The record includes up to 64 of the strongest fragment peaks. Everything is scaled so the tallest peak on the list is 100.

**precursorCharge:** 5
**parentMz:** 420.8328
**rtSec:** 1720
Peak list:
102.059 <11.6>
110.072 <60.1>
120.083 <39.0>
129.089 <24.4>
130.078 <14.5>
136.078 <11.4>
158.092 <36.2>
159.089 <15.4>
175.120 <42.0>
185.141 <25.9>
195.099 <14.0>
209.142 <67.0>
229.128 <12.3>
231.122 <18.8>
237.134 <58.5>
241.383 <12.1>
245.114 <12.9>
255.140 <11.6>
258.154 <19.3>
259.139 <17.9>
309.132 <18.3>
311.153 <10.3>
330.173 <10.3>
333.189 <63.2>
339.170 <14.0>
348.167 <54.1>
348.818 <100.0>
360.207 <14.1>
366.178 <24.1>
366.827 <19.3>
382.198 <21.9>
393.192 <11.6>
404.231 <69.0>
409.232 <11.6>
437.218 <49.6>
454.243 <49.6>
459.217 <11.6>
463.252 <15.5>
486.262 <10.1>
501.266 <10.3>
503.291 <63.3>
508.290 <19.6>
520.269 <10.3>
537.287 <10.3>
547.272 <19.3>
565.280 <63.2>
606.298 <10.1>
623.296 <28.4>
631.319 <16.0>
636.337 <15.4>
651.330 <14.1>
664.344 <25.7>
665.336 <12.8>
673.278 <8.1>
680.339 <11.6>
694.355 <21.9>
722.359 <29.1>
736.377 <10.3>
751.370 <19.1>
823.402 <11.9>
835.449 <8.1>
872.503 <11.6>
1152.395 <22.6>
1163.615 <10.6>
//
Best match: HVEAQVIADKHGNVVVAGTR, 99%
Modifications: none
Elemental formula: C90H150N30O28
Share of listed intensity explained: 49%
Backbone bonds with an ion: 10 of 19
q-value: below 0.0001
Source protein: Biotin-dependent acyl-coenzyme A carboxylase alpha3 subunit (Cgl0700, Q79VI2)
Residues: 214-233
Organism: Corynebacterium glutamicum
Precursor neutral mass: 2099.128 Da
Residues the ladder does not order: H1-V2, I7-H11, G12-V15, G18-T19
Assigned peaks: 110.072: immonium H, 158.092: y(1)-NH3, 175.120: y(1), 209.142: a(2), 237.134: b(2), 258.154: y(2)-H2O, 259.139: y(2)-NH3, 309.132: HGN internal, 333.189: y(3), 348.167: b(3)-H2O, 366.178: b(3), 404.231: y(4), 437.218: b(4), 486.262: y(5)-NH3, 503.291: y(5), 537.287: b(10)-H2O++, 547.272: b(5)-H2O, 565.280: b(5), 664.344: b(6), 872.503: y(9)

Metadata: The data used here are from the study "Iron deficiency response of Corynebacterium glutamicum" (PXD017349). The origin of the sample is Corynebacterium glutamicum ATCC 13032. Protein cleavage by trypsin. The peptides were measured on TripleTOF 6600.